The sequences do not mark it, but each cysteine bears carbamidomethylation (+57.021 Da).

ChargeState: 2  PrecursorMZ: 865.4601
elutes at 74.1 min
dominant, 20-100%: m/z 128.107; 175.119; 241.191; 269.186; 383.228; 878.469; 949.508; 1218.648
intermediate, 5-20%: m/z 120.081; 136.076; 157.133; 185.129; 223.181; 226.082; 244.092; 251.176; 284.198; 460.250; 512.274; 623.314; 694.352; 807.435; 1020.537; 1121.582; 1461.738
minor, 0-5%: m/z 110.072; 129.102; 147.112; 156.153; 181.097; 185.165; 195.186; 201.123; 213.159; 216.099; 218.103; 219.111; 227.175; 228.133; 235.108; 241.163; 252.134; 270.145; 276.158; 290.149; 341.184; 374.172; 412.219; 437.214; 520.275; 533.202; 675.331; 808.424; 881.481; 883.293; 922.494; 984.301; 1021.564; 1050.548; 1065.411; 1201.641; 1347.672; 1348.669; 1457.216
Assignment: [+42.0106]-IINEPTAAAIAYGLDR (85%); or something unlisted (15%)
Modified residues: acetylation on the N-terminus; Chemical formula: C77H124N20O25; Calculated monoisotopic mass: 1728.9046 Da; Cleavages seen: 13 of 15; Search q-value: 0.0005; Precursor neutral mass: 1728.906 Da; Residues whose order the peaks leave open: I1-I2, G13-L14
Labelled peaks:
| m/z | ion |
|---|---|
| 128.11 | a1+ |
| 136.08 | Imm-Y |
| 157.13 | int(AI-CO) |
| 175.12 | y1+ |
| 185.13 | int(AI) |
| 216.10 | int(NE-CO) |
| 226.08 | int(NE-H2O) |
| 228.13 | int(IN) |
| 235.11 | int(AY) |
| 241.19 | a2+ |
| 244.09 | int(NE) |
| 251.18 | b2-H2O+ |
| 252.13 | int(PTA-H2O) |
| 269.19 | b2+ |
| 270.15 | int(PTA) |
| 290.15 | y2+ |
| 341.18 | int(PTAA) |
| 383.23 | b3+ |
| 412.22 | int(PTAAA) |
| 460.25 | y4+ |
| 512.27 | b4+ |
| 623.31 | y5+ |
| 694.35 | y6+ |
| 807.44 | y7+ |
| 878.47 | y8+ |
| 949.51 | y9+ |
| 1020.54 | y10+ |
| 1121.58 | y11+ |
| 1218.65 | y12+ |
| 1347.67 | y13+ |
| 1348.67 | y13+ M+1 |
| 1461.74 | y14+ |

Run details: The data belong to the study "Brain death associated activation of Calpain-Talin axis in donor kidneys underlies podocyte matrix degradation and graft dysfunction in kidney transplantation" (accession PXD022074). Source organism: Homo sapiens. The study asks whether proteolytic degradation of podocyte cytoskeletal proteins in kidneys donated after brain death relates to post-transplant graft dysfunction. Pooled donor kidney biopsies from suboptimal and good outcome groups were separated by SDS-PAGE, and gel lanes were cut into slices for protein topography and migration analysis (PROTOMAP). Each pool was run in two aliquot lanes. Sample details: run type: fraction series; material: kidney cortex biopsy, pooled; fraction: gel slice 11. The peptides come from proteins digested with trypsin. Acquired on Q Exactive HF.